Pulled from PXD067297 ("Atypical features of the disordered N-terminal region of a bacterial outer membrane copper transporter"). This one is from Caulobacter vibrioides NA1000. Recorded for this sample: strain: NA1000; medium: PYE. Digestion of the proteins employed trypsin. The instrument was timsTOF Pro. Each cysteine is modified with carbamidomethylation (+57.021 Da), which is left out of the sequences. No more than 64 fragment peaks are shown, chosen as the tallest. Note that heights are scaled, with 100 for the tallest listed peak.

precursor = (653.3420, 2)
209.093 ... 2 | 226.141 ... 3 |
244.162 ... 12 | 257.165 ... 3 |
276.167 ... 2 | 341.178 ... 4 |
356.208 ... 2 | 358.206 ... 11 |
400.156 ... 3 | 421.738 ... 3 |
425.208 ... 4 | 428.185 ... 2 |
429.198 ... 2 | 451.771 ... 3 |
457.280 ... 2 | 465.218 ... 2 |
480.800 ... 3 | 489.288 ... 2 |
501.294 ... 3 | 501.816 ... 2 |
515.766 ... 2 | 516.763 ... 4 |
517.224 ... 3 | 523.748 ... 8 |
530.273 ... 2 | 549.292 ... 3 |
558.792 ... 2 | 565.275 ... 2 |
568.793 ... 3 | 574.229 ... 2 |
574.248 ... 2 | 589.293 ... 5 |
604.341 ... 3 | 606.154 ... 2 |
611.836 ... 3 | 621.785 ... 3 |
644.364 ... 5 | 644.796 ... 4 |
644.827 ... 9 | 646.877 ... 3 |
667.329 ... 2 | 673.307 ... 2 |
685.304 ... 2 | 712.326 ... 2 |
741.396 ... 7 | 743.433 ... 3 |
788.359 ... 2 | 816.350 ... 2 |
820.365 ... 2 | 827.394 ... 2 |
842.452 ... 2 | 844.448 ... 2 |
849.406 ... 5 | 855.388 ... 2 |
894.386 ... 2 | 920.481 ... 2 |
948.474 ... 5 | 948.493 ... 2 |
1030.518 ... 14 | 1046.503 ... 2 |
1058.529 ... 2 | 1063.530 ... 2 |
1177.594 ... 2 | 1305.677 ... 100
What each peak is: 244.16: y2 +PK, 358.21: y3 +N, 457.28: y4 +V, 604.34: y5 +F, 741.40: y6 +H, 842.45: y7 +T, 421.74: y7 2+, 1030.52: y9 +GM, 515.77: y9 2+, 1177.59: y10 +F, 589.29: y10 2+, 276.17: b2 +KF, 565.28: b5 +GMT, 849.41: b7 +HF, 425.21: b7 2+, 948.47: b8 +V, 341.18: y3-NH3, 685.30: b6-NH3, 920.48: a8, 644.83: parent-NH3 2+, 1305.68: parent, 517.22: MTHF internal
Best candidate: KFGMTHFVNPK
Match probability: 99%
PTMs: none; Chemical formula: C61H92N16O14S; Precursor error: -0.4 ppm; Intensity explained: 65%; Cleavages seen: 8 of 10; Protein: S-(hydroxymethyl)glutathione dehydrogenase (CCNA_02601, A0A0H3CCJ0); Protein's organism: Caulobacter vibrioides; Order not shown by the fragments: G3-M4, P10-K11